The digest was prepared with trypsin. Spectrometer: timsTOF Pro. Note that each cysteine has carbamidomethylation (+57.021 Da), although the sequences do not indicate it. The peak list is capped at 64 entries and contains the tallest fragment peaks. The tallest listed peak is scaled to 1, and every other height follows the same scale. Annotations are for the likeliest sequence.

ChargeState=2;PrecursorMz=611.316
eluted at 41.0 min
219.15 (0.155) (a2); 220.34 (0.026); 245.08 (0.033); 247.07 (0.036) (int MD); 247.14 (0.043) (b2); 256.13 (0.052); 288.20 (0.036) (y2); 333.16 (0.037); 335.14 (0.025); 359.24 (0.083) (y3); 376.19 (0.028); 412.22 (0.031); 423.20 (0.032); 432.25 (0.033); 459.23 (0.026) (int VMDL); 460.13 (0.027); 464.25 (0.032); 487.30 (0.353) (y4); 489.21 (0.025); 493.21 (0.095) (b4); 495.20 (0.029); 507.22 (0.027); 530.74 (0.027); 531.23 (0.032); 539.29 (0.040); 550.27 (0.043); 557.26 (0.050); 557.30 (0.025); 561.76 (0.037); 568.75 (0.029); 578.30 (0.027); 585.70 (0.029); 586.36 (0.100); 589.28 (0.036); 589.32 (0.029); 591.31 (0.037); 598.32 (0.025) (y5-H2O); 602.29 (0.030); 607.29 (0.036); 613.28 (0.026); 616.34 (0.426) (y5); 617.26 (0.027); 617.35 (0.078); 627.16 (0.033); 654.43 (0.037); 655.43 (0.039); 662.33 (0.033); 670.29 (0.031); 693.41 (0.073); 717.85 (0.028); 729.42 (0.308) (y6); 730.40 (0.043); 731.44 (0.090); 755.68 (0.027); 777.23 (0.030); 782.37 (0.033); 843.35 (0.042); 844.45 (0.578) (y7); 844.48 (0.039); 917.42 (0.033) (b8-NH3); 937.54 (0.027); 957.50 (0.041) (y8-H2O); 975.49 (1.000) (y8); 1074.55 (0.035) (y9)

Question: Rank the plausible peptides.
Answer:
1. FVMDLEQALR - almost certain